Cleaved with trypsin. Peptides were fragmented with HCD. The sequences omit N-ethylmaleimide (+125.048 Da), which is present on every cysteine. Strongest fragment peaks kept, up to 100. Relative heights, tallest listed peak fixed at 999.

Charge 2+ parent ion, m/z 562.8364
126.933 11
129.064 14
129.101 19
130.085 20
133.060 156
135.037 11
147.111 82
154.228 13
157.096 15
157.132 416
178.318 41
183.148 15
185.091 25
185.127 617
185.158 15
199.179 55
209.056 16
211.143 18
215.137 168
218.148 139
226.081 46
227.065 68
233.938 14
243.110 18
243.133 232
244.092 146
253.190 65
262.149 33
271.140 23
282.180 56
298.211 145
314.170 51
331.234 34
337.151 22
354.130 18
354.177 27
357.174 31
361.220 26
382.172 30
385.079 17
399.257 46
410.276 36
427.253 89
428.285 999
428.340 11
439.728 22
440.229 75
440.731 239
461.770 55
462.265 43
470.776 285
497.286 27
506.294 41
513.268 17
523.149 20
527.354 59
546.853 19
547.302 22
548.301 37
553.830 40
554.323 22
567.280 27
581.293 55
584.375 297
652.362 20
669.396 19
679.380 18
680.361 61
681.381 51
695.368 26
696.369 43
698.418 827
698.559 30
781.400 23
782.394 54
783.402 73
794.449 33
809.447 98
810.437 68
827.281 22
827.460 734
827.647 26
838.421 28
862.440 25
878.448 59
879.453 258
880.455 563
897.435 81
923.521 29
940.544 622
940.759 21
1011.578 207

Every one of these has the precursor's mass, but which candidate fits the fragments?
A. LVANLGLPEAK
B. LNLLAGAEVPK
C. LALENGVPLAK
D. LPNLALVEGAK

The peptide is LALENGVPLAK (C).

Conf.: near certain
Matched peaks: y4 428.285; y7 698.418; y8 827.460; y9 940.544; b2 185.127; a2 157.132; y6 584.375; y9^2 470.776; int(LE) 243.133; y10 1011.578; int(LE-CO) 215.137; int(EN) 244.092; b3 298.211; y2 218.148; y8-H2O 809.447; b4 427.253; y1 147.111; y8-NH3 810.437; b7-NH3 680.361; y5 527.354; int(PLA) 282.180; y9-H2O^2 461.770; b6-NH3 581.293; int(ALE) 314.170; a4 399.257; int(EN-H2O) 226.081; y9-NH3^2 462.265; y10^2 506.294; parent-H2O^2 553.830; y4-H2O 410.276; y3 331.234; int(LEN) 357.174; y9-NH3 923.521; y10-H2O^2 497.286; int(NGV) 271.140; parent-NH3^2 554.323; y1-NH3 130.085; y1-H2O 129.101; b7-H2O 679.380; int(PL) 211.143; int(GV) 157.096; int(PL-CO) 183.148